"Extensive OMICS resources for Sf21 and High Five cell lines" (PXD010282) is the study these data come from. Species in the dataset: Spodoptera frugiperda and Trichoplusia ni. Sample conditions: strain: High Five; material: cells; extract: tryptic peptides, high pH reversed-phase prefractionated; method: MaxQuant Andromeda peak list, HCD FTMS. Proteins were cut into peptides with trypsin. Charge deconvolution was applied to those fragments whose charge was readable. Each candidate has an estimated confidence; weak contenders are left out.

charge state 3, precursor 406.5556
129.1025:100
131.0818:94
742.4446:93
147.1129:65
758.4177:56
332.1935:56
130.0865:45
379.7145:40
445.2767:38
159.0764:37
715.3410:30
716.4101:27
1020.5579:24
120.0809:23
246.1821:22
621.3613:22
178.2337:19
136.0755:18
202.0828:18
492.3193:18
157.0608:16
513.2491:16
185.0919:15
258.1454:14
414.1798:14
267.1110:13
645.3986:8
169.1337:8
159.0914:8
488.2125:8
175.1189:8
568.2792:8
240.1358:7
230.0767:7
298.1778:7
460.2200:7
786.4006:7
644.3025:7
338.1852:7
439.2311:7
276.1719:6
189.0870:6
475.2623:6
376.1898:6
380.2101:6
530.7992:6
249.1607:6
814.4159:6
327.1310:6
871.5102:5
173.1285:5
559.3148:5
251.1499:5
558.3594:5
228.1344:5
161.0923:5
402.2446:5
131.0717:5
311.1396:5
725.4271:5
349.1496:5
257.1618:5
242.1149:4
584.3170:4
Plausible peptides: {"SATSIHEFVVK": "99%"}
Theoretical neutral mass: 1216.6452 Da | Matched intensity: 50% | Cleavages seen: 8 of 10 | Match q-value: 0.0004 | Measured neutral mass: 1216.645 Da | Order not fixed by the main ion series: S1-A2, T3-S4
What each peak is: 147.1129 (y(1)); 246.1821 (y(2)); 173.1285 (y(3)^2); 492.3193 (y(4)); 621.3613 (y(5)); 758.4177 (y(6)); 379.7145 (y(6)^2); 871.5102 (y(7)); 159.0764 (b(2)); 129.1025 (y(1)-H2O); 130.0865 (y(1)-NH3); 242.1149 (b(3)-H2O); 131.0818 (a(2)); 338.1852 (int(SIH)); 376.1898 (int(EFV)); 414.1798 (int(HEF)); 439.2311 (int(TSIH)); 513.2491 (int(HEFV)); 120.0809 (imm F)